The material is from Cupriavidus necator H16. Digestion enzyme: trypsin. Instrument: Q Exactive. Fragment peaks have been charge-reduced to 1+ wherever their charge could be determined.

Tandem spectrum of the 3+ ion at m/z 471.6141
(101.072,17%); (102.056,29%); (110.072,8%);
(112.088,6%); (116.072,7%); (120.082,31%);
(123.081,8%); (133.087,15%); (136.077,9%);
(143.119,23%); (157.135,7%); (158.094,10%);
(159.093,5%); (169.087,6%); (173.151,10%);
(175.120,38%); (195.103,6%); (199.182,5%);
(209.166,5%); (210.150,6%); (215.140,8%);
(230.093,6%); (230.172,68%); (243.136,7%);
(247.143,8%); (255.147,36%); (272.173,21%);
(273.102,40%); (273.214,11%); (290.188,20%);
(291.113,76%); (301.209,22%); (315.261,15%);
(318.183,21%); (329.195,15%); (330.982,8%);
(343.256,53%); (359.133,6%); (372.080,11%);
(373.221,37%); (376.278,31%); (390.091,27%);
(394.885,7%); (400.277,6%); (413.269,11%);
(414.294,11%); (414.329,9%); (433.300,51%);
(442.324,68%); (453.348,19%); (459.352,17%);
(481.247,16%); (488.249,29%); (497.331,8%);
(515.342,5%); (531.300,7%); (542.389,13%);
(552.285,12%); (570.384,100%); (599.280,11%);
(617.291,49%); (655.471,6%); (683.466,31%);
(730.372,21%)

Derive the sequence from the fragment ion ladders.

The 3+ precursor at m/z 471.6141 corresponds to a neutral mass of 1411.820 Da.

In the y series, reading runs from the C-terminus and begins at water plus a proton (19.018):
y1 175.120: +156.102 = R
y2 272.173: +97.053 = P
y3 373.221: +101.048 = T
y4 488.249: +115.028 = D
y5 617.291: +129.042 = E
y6 730.372: +113.081 = L/I
End of the y ladder to MH+: 682.46 = residues not identified by this step

In the b series, reading runs from the N-terminus and begins at a proton (1.007):
b1 343.256: +342.249 = L/I with the terminal +229.16
b2 442.324: +99.068 = V
b3 570.384: +128.060 = Q
b4 683.466: +113.082 = L/I

Record: peptide [TMT6plex]-LVQLLEDTPR, matched; mass 1411.824 Da, calculated. The steps do not tell L from I, so the letters chosen there are not shown by the ladders.

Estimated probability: 99%
Peak labels:
101.072: imm Q
102.056: imm E
112.088: imm R-NH3
158.094: y1-NH3
175.120: y1
215.140: internal-LE-CO
230.172: tag ion
243.136: internal-LE
255.147: y2-NH3
272.173: y2
315.261: a1
343.256: b1
373.221: y3
414.329: a2
442.324: b2
488.249: y4
542.389: a3
570.384: b3
599.280: y5-H2O
617.291: y5
655.471: a4
683.466: b4
730.372: y6